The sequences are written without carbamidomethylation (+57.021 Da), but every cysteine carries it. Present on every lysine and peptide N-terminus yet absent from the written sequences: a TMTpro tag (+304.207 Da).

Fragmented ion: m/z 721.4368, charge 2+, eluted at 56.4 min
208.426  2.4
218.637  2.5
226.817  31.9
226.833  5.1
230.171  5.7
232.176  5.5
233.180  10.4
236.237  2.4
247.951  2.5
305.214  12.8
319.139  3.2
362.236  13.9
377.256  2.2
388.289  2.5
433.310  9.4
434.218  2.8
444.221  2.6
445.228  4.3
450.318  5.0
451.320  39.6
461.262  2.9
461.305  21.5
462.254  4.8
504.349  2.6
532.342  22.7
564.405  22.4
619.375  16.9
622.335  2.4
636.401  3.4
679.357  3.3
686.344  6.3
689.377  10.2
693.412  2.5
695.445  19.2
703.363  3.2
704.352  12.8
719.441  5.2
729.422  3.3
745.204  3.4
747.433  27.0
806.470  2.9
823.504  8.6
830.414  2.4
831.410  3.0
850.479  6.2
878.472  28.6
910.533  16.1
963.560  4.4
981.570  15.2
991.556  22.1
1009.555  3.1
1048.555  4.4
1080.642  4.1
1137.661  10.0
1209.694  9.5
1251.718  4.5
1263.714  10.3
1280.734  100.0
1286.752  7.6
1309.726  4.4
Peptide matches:
  GVASQMIK | 99%
Monoisotopic mass: 1440.8620 Da | Precursor mass error: -2.0 ppm | Bonds covered: 7 of 7 | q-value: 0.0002 | Protein's organism: Bdellovibrio bacteriovorus | Observed mass: 1440.859 Da | Residues the ladder does not order: none
Explained peaks:
y1	451.320
y2	564.405
y3	695.445
y4	823.504
y5	910.533
y6	981.570
y7	1080.642
b1	362.236
b2	461.305
b3	532.342
b4	619.375
b5	747.433
b6	878.472
b7	991.556
y4-NH3	806.470
y6-H2O	963.560
b5-H2O	729.422
a2	433.310
a3	504.349
a5	719.441
a6	850.479
tag ion	305.214

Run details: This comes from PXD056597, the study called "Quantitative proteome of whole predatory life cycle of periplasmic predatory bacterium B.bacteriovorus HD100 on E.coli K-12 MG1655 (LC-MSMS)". The biological source of the sample is Bdellovibrio bacteriovorus HD100. The proteins underwent trypsin digestion. MS used: Orbitrap Fusion Lumos.